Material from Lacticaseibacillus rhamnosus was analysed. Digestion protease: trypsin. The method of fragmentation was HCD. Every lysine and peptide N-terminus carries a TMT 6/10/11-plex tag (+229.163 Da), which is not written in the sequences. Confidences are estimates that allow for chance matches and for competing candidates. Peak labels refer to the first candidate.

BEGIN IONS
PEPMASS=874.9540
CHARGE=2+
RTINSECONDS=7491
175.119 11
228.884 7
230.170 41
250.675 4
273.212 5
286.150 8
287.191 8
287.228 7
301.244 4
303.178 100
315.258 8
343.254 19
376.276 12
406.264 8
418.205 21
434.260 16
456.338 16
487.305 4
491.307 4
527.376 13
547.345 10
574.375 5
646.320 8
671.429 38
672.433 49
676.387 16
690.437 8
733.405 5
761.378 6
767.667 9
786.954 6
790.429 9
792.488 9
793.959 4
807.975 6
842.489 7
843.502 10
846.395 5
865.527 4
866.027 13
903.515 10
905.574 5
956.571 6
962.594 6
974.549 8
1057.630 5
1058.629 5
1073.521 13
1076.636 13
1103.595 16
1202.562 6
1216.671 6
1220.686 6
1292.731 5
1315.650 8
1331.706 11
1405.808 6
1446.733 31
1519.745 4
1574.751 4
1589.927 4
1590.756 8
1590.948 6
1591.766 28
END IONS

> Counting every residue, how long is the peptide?
14 residues.

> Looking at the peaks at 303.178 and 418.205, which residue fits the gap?
Subtraction gives 115.027, which matches the residue mass of aspartate (D) (115.027).

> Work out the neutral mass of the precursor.
The m/z less the proton mass (1.00728), all multiplied by 2, is 1747.893 Da.

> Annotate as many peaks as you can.
175.119 is y1 | 303.178 is y2 | 418.205 is y3 | 646.320 is y5 | 846.395 is y7 | 1073.521 is y10 | 1202.562 is y11 | 1315.650 is y12 | 287.191 is b1 | 434.260 is b2 | 547.345 is b3 | 676.387 is b4 | 733.405 is b5 | 790.429 is b6 | 903.515 is b7 | 974.549 is b8 | 1103.595 is b9 | 1216.671 is b10 | 1331.706 is b11 | 1446.733 is b12 | 286.150 is y2-NH3 | 406.264 is a2 | 230.170 is whole tag

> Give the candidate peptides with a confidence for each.
GFLEGGLAEIDDQR
P(correct): 0.99
Probable co-eluting peptide: ILAYTLGNPPTK, 2+, precursor 873.54. Ions: 376.276 is y1 | 456.338 is b2 | 527.376 is b3 | 574.375 is y3 | 671.429 is y4 | 690.437 is b4 | 842.489 is y6